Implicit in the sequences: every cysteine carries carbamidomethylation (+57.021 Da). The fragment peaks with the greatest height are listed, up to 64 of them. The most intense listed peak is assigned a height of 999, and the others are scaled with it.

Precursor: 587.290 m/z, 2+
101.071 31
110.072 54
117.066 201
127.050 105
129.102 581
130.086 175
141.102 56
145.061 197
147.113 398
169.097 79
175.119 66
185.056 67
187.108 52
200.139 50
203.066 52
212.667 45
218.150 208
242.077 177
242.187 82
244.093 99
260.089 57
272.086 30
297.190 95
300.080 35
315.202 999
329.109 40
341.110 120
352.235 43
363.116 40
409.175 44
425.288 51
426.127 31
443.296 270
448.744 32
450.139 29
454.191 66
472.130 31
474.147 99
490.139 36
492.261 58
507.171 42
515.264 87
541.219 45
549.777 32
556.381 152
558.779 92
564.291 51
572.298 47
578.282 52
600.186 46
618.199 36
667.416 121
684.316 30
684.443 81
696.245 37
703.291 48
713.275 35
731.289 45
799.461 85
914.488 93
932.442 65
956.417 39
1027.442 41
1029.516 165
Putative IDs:
* GSDS(fo)DQLKPAK (prob. 0.90)
Modified residues: formylation on S4; Formula: C48H80N14O20; Matched intensity: 83%; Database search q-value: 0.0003; Organism: Mus musculus; Observed mass: 1172.565 Da; Order taken from the database: none
Assigned peaks: 315.202 -> y3 | 129.102 -> y1-H2O | 147.113 -> y1 | 443.296 -> y4 | 218.150 -> y2 | 117.066 -> a2 | 145.061 -> b2 | 242.077 -> b3-H2O | 130.086 -> y1-NH3 | 1029.516 -> y9 | 556.381 -> y5 | 667.416 -> y6-NH3 | 127.050 -> b2-H2O | 244.093 -> internal DQ | 474.147 -> internal DS(fo)DQ | 297.190 -> y3-H2O | 914.488 -> y8 | 558.779 -> y10²⁺ | 515.264 -> y9²⁺ | 799.461 -> y7 | 242.187 -> internal LK | 684.443 -> y6 | 169.097 -> internal PA | 185.056 -> internal SD-H2O | 260.089 -> b3 | 141.102 -> internal PA-CO | 578.282 -> precursor-H2O²⁺ | 203.066 -> internal SD | 425.288 -> y4-H2O | 200.139 -> y2-H2O | 703.291 -> a7 | 600.186 -> b6-H2O | 731.289 -> b7 | 956.417 -> b9 | 618.199 -> b6 | 490.139 -> b5 | 713.275 -> b7-H2O | 549.777 -> y10-H2O²⁺ | 448.744 -> y8-H2O²⁺ | 472.130 -> b5-H2O | 101.071 -> imm Q

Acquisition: Source species: Mus musculus. Experimental condition: genotype: wild type; material: heart; extract: integral membrane fraction (carbonate-extracted); time: adult. Proteolysis was carried out with trypsin.